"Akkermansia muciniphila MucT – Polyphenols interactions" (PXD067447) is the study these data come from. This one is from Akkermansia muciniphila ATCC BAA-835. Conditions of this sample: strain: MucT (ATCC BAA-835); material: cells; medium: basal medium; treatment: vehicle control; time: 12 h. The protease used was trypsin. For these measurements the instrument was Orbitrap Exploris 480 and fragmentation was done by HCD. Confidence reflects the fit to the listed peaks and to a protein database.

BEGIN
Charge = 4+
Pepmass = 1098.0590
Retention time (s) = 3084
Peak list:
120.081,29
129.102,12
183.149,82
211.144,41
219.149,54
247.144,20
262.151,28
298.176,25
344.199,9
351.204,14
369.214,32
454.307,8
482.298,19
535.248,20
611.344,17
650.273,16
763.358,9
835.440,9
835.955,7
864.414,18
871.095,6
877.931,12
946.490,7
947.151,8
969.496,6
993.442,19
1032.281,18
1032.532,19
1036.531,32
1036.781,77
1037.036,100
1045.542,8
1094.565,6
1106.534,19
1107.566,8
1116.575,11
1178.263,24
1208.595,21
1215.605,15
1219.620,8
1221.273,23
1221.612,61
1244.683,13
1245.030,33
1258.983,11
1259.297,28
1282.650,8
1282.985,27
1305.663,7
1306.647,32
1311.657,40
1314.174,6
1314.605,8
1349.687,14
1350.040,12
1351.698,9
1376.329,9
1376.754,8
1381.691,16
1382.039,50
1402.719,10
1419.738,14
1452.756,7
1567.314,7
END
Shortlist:
* FVPISAIEGENVTQTTGKTPWYQGDHLLSILETLDASDSR | probable, 90%
Mods: none; Monoisotopic mass: 4388.1812 Da; Mass error: +5.8 ppm; Matched intensity: 48%; Cleavages seen: 19 of 39; Protein match: Sulfate adenylyltransferase subunit 1 (cysN, B2URN7); Location: 190-229; Organism: Akkermansia muciniphila
Marked peaks: 262.15 = y2 +SR, 535.25 = y5 +ASD, 650.27 = y6 +D, 763.36 = y7 +L, 864.41 = y8 +T, 993.44 = y9 +E, 1106.53 = y10 +L, 1219.62 = y11 +I, 1306.65 = y12 +S, 1419.74 = y13 +L, 835.44 = y15^2 +HL, 1208.60 = y21^2, 1351.70 = y24^2 +GKT, 1178.26 = y32^3, 1221.27 = y33^3 +E, 1282.65 = y35^3 +AI, 1311.66 = y36^3 +S, 1381.69 = y38^3 +PI, 247.14 = b2 +FV, 344.20 = b3 +P, 1402.72 = y13-NH3, 1314.17 = y23-H2O^2, 219.15 = a2, 298.18 = internal-PIS, 369.21 = internal-PISA, 482.30 = internal-PISAI, 611.34 = internal-PISAIE, 120.08 = F immonium, 1221.61 = y33^3 iso1, 1282.99 = y35^3 iso1